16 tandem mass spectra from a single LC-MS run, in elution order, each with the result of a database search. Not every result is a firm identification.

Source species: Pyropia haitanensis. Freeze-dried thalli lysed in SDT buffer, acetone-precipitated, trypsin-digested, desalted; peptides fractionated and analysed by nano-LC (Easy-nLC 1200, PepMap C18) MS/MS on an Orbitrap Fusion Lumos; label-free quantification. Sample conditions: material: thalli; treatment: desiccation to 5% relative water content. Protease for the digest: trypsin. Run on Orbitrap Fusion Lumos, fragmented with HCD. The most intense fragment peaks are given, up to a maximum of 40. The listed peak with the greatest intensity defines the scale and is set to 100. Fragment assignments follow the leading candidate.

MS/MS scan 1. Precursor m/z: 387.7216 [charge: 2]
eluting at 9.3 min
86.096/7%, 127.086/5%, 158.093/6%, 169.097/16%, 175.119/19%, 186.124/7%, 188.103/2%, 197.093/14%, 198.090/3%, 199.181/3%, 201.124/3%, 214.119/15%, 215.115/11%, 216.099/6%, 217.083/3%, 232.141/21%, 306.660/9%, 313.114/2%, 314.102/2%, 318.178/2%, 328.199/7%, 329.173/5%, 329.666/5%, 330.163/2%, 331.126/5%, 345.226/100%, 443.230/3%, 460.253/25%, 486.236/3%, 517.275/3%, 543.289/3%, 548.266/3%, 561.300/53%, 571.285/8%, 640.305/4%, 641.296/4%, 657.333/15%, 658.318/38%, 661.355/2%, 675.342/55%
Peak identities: [(86.10, "immonium L/I"), (186.12, "y2-H2O"), (199.18, "a2"), (318.18, "y4"), (548.27, "y6"), (661.36, "y7")]
Peptide matches:
- LLETGGGK | low
Precursor neutral mass: 773.429 Da

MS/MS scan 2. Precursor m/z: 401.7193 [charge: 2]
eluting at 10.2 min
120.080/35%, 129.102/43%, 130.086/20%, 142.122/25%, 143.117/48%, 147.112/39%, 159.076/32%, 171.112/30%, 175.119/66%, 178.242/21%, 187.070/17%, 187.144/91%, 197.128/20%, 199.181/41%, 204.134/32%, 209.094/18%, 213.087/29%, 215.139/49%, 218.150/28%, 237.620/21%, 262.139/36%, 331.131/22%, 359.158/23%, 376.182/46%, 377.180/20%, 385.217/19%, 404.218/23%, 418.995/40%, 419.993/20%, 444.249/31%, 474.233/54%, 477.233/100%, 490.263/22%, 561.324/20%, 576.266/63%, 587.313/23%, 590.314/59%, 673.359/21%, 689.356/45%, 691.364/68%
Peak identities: [(129.10, "y1-H2O"), (130.09, "y1-NH3"), (147.11, "y1"), (199.18, "a2"), (204.13, "y2"), (404.22, "y4"), (576.27, "y6"), (689.36, "y7")]
Peptide matches:
- LLGDAEGK | fairly high
Precursor error: +1.0 ppm
Precursor neutral mass: 801.424 Da

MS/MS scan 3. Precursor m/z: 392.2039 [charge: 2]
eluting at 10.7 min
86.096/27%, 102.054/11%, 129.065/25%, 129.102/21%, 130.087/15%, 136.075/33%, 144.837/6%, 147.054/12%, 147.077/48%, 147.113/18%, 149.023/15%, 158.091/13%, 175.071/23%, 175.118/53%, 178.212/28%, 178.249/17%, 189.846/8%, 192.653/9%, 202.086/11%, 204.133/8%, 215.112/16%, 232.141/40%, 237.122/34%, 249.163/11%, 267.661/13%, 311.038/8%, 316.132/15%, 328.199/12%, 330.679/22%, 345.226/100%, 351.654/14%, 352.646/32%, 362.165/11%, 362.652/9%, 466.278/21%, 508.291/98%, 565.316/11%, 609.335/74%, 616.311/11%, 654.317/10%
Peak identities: [(86.10, "immonium L/I"), (136.08, "immonium Y"), (147.08, "a2"), (158.09, "y1-NH3"), (175.07, "b2"), (175.12, "y1"), (215.11, "y2-NH3"), (232.14, "y2"), (328.20, "y3-NH3"), (345.23, "y3"), (508.29, "y4"), (609.34, "y5")]
Peptide matches:
- SSTYLGR | fairly high
Precursor error: +1.2 ppm
Precursor neutral mass: 782.393 Da

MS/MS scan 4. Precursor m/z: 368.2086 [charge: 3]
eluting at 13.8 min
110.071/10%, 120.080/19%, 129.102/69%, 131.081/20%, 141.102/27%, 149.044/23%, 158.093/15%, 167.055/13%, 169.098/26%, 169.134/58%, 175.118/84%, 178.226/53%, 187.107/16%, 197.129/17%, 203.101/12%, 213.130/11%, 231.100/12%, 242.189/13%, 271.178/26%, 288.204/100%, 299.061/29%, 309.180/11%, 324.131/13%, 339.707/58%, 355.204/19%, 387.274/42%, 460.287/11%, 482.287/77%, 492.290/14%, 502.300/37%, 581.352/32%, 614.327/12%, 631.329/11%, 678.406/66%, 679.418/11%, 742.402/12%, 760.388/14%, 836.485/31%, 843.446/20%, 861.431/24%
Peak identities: [(158.09, "y1-NH3"), (175.12, "y1"), (242.19, "b2"), (271.18, "y2-NH3"), (288.20, "y2"), (387.27, "y3"), (502.30, "y4"), (631.33, "y5"), (760.39, "y6"), (861.43, "y7")]
Peptide matches:
- LKTEEDVLR | high
Precursor error: +0.9 ppm
Precursor neutral mass: 1101.604 Da

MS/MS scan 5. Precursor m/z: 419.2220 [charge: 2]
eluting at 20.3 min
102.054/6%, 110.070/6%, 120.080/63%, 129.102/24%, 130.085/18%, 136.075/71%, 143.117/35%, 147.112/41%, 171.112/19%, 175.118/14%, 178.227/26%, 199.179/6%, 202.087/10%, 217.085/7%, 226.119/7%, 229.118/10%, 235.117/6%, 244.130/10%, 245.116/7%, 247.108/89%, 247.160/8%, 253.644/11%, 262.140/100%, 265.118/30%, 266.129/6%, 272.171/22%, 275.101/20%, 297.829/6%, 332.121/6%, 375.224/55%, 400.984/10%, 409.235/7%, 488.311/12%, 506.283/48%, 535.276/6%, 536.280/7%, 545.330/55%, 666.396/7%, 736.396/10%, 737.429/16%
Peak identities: [(102.05, "a1"), (129.10, "y1-H2O"), (130.09, "y1-NH3"), (136.08, "immonium Y"), (143.12, "int GL-CO"), (147.11, "y1"), (171.11, "int GL"), (229.12, "int ID"), (244.13, "y2-H2O"), (245.12, "y2-NH3"), (262.14, "y2"), (265.12, "a2"), (275.10, "b2-H2O"), (332.12, "b3-H2O"), (375.22, "y3"), (488.31, "y4"), (545.33, "y5")]
Peptide matches:
- EYGLIDK | fairly high
Precursor error: +1.7 ppm
Precursor neutral mass: 836.429 Da

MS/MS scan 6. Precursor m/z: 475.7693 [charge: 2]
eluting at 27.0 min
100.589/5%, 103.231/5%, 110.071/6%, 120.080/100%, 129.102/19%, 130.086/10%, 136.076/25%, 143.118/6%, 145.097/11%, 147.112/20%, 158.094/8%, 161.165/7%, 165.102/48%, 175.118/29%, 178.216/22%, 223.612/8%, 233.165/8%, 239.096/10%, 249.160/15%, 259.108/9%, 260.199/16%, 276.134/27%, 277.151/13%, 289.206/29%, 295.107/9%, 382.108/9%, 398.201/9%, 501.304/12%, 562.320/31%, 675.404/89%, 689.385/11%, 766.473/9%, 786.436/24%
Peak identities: [(120.08, "immonium F"), (129.10, "y1-H2O"), (130.09, "y1-NH3"), (147.11, "y1"), (259.11, "b2-NH3"), (260.20, "y2"), (276.13, "b2"), (562.32, "y5"), (675.40, "y6"), (786.44, "y7-NH3")]
Peptide matches:
- FQLSSQLK | medium
Precursor neutral mass: 949.524 Da

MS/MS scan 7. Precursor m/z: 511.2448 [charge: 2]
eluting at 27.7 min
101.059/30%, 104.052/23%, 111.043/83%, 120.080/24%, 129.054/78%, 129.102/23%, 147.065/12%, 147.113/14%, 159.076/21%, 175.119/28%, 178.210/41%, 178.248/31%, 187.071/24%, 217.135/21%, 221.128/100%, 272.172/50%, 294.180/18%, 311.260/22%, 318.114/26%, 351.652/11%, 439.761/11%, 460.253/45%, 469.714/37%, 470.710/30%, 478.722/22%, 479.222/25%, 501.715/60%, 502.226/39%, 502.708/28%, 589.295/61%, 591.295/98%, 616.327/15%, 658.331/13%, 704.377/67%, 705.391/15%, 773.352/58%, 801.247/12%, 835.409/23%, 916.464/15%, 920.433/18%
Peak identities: [(104.05, "immonium M"), (159.08, "a2"), (175.12, "y1"), (187.07, "b2"), (318.11, "b3"), (460.25, "y4"), (591.30, "y5"), (704.38, "y6"), (835.41, "y7")]
Peptide matches:
- DAMIMGVER | fairly high
Precursor error: +1.8 ppm
Precursor neutral mass: 1020.475 Da

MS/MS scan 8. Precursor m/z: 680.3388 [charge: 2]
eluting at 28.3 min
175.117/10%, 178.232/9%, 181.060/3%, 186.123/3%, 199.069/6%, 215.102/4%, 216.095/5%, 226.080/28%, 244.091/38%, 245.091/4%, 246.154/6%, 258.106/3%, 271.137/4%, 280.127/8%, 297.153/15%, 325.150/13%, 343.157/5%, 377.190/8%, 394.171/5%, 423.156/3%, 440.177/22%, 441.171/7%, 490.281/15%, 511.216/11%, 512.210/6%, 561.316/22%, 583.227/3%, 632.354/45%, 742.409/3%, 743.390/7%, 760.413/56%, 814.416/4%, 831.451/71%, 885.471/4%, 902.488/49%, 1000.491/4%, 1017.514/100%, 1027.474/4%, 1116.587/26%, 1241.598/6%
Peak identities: [(175.12, "y1"), (215.10, "int VD"), (216.10, "a3"), (226.08, "b3-H2O"), (244.09, "b3"), (325.15, "b4-H2O"), (343.16, "b4"), (440.18, "b5-H2O"), (511.22, "b6-H2O"), (742.41, "y6-H2O"), (743.39, "y6-NH3"), (760.41, "y6"), (814.42, "y7-NH3"), (831.45, "y7"), (885.47, "y8-NH3"), (902.49, "y8"), (1000.49, "y9-NH3"), (1017.51, "y9"), (1116.59, "y10")]
Peptide matches:
- GDAVDAAWGTQIR | high
Precursor error: +3.8 ppm
Precursor neutral mass: 1358.663 Da

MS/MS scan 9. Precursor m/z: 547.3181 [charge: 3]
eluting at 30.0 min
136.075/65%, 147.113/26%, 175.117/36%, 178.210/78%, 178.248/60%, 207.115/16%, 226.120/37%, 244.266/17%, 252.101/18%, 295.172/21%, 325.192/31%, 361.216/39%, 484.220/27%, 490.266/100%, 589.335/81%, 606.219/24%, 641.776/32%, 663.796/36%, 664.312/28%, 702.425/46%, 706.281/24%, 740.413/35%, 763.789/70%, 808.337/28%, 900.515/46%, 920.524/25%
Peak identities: [(175.12, "y1"), (295.17, "y5(2+)"), (325.19, "int VPQ"), (361.22, "y3"), (490.27, "y4"), (589.34, "y5"), (702.43, "y6"), (900.52, "y8"), (920.52, "b9-H2O")]
Peptide matches:
- KVPQVSTPTLVEVSR | fairly high
Precursor error: +1.2 ppm
Precursor neutral mass: 1638.932 Da

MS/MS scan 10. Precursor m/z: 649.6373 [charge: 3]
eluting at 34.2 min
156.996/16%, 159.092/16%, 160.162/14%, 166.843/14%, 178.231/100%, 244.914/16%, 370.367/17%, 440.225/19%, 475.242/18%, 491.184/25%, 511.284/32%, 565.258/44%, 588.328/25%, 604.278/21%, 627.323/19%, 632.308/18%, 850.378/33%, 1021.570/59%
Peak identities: -
Peptide matches: no reliable match
Precursor neutral mass: 1945.890 Da

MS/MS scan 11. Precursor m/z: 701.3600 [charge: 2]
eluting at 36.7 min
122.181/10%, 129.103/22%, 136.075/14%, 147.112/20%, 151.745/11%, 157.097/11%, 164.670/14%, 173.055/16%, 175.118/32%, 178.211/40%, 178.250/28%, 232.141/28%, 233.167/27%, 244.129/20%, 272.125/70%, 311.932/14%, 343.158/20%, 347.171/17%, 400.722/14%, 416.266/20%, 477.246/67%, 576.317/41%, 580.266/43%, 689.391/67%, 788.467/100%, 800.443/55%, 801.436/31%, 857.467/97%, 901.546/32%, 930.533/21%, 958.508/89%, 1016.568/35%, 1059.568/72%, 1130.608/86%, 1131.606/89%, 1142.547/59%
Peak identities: [(129.10, "int GV-CO"), (157.10, "int GV"), (173.06, "b2"), (175.12, "y1"), (244.13, "a3"), (272.13, "b3"), (343.16, "b4"), (400.72, "y6(2+)"), (416.27, "y3"), (800.44, "y6"), (857.47, "y7"), (958.51, "y8"), (1059.57, "y9"), (1130.61, "y10")]
Peptide matches:
- DGVATTGPWTLQR | high
Precursor error: +0.4 ppm
Precursor neutral mass: 1400.705 Da
Apparently also in the isolation window: GDVDDIVLVGGSTR (2+, m/z 701.86): y5 477.25, y7 689.39, y8 788.47, y9 901.55, y11 1131.61

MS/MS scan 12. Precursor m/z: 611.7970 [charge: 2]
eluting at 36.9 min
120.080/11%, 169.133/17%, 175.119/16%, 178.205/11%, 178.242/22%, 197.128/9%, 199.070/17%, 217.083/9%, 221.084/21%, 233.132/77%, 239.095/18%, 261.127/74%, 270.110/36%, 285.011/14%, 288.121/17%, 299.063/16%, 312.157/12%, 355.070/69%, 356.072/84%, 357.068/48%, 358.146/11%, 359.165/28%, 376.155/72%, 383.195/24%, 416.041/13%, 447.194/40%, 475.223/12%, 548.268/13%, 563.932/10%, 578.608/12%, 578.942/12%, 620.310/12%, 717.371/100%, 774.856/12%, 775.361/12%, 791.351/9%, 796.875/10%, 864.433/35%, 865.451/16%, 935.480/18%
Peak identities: [(120.08, "immonium F"), (175.12, "y1"), (199.07, "b2-H2O"), (217.08, "b2"), (270.11, "b3-H2O"), (288.12, "b3"), (620.31, "y5"), (717.37, "y6"), (864.43, "y7"), (935.48, "y8")]
Peptide matches:
- DTAAFPASWTR | high
Precursor error: +1.3 ppm
Precursor neutral mass: 1221.579 Da

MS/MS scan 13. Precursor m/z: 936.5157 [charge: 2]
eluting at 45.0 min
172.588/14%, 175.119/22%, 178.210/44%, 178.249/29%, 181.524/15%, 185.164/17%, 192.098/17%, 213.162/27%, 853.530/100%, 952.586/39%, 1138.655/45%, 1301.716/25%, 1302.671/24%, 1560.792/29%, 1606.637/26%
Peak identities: [(175.12, "y1"), (185.16, "a2"), (213.16, "b2"), (853.53, "y9"), (952.59, "y10"), (1138.66, "y12"), (1301.72, "y13"), (1560.79, "y16")]
Peptide matches:
- VIVDGSYADVPAGAAVVIR | fairly high
Precursor error: +0.8 ppm
Precursor neutral mass: 1871.017 Da

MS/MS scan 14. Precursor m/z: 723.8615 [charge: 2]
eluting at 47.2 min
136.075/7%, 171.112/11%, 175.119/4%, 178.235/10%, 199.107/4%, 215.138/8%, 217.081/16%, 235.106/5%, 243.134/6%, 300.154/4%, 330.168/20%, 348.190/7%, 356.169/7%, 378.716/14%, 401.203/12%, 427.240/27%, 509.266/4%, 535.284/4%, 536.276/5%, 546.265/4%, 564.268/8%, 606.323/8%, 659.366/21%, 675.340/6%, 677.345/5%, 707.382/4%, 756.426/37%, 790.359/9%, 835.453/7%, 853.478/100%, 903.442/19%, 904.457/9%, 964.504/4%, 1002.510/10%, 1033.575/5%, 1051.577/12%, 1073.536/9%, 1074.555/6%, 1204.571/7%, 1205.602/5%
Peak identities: [(175.12, "y1"), (215.14, "a2"), (243.13, "b2"), (790.36, "y6"), (903.44, "y7"), (1002.51, "y8")]
Peptide matches:
- ELMAVLDEEELR | high
Precursor error: +0.9 ppm
Precursor neutral mass: 1445.708 Da

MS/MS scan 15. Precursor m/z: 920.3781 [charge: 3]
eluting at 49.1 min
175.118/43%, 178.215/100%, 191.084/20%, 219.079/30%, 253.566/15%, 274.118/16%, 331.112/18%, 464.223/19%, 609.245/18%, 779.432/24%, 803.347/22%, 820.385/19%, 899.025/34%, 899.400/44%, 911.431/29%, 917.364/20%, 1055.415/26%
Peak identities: -
Peptide matches: no reliable match
Precursor neutral mass: 2758.112 Da

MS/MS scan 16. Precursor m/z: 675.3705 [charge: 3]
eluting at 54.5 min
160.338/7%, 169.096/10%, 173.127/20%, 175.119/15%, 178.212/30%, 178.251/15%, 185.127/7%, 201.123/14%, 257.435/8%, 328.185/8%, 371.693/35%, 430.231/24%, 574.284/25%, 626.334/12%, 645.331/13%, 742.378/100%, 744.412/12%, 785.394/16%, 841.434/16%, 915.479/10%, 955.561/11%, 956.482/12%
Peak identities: [(173.13, "a2"), (201.12, "b2"), (371.69, "y8(2+)"), (430.23, "y4"), (574.28, "y6"), (645.33, "y7"), (742.38, "y8"), (841.43, "y9"), (955.56, "b10"), (956.48, "y10")]
Peptide matches:
- SLGIDTGVLVLDVPAGSPADK | fairly high
Precursor error: +2.9 ppm
Precursor neutral mass: 2023.090 Da